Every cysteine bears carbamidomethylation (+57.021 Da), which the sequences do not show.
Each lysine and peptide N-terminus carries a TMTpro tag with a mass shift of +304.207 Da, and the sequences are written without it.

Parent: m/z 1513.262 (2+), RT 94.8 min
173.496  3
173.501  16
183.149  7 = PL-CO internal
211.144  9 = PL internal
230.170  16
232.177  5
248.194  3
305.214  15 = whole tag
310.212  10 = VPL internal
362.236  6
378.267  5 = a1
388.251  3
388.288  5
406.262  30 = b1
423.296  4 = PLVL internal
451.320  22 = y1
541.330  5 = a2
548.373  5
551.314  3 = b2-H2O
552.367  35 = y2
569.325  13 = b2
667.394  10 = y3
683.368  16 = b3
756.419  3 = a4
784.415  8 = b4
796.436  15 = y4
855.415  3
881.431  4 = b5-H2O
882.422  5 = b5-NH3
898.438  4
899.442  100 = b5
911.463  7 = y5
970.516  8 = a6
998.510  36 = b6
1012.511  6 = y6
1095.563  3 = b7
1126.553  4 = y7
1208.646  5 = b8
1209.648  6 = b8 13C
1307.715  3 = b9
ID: TYNTDVPLVLMNSFNTDEDTK (99%)
Mods: only the fixed ones; Elemental formula: C120[13C]14H211N27[15N]4O45S; Calculated mass: 3024.5247 Da; Intensity explained: 85%; From protein: UTP--glucose-1-phosphate uridylyltransferase (Ugp2, A0A9K3Y8H8); Residues: 152-172; Species: Rattus norvegicus

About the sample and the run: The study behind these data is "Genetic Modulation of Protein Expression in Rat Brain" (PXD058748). Organism: Rattus norvegicus. The proteins had been digested by trypsin. The spectra come from Orbitrap Fusion, and fragmentation was by HCD.